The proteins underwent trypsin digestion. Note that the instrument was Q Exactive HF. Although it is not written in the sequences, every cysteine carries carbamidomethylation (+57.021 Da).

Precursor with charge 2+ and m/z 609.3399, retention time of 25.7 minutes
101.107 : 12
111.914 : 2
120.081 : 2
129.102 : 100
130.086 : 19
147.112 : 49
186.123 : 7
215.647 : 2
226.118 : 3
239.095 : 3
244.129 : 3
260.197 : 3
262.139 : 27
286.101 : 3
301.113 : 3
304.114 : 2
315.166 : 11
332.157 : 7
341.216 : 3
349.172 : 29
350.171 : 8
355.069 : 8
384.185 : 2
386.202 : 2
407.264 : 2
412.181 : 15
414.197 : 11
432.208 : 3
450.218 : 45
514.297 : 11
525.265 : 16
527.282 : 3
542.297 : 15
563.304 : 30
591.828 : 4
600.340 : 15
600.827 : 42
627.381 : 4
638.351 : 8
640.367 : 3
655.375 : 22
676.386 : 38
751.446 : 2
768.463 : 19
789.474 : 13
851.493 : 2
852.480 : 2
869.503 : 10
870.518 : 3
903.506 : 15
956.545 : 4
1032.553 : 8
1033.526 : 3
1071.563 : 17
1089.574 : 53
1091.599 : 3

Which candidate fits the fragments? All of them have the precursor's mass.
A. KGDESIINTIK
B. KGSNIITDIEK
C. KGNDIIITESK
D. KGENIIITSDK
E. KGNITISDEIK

D; KGENIIITSDK.

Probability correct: 0.99
Interpreted peaks: {"y1-H2O": 129.102, "y10": 1089.574, "y1": 147.112, "y4": 450.218, "prec-NH3^2+": 600.827, "y6": 676.386, "y5": 563.304, "y3": 349.172, "y2": 262.139, "b6": 655.375, "b7": 768.463, "y1-NH3": 130.086, "b10": 1071.563, "b5-NH3": 525.265, "b5": 542.297, "y8": 903.506, "b4-NH3": 412.181, "prec-H2O^2+": 600.340, "y7": 789.474, "a1": 101.107, "b3": 315.166, "a5": 514.297, "GENI internal": 414.197, "b8": 869.503, "y9": 1032.553, "b6-NH3": 638.351, "b2": 186.123, "b9": 956.545, "a6": 627.381, "y2-H2O": 244.129, "GEN internal": 301.113, "b10-H2O^2+": 527.282, "TSD-H2O internal": 286.101, "y4-H2O": 432.208, "NII internal": 341.216, "b8-H2O": 851.493, "b8-NH3": 852.480, "TSD internal": 304.114}